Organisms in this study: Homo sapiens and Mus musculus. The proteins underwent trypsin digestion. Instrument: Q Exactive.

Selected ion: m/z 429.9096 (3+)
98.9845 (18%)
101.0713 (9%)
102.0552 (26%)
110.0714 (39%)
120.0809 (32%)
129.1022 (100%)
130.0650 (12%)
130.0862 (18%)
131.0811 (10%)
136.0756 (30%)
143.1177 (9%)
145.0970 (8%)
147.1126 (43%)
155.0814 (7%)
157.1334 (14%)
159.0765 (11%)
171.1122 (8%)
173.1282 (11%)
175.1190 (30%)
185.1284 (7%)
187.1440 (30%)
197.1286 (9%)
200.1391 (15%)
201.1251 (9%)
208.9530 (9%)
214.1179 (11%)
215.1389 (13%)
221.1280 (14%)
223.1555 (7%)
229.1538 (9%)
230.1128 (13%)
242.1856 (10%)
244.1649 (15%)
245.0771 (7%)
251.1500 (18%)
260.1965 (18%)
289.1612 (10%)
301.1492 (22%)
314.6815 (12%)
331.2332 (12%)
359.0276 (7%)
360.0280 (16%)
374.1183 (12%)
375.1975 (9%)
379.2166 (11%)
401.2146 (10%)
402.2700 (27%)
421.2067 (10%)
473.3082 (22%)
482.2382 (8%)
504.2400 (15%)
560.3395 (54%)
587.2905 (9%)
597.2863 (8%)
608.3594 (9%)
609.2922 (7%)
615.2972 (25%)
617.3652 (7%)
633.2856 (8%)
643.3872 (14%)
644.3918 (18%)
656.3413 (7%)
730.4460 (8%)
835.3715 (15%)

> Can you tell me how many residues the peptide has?
It contains 12 residues.

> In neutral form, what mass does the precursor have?
Neutral mass = 3 × (m/z − 1.00728) = 1286.707 Da.

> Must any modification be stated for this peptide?
No modification to report.

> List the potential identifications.
LKDEEISAAAIK
Match confidence: confident, 99%

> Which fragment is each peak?
102.0552 immonium E
129.1022 y1-H2O
130.0862 y1-NH3
147.1126 y1
214.1179 AAA internal
230.1128 SAA internal
242.1856 b2
260.1965 y2
301.1492 SAAA internal
331.2332 y3
374.1183 DEE internal
402.2700 y4
473.3082 y5
560.3395 y6
597.2863 b5-H2O
615.2972 b5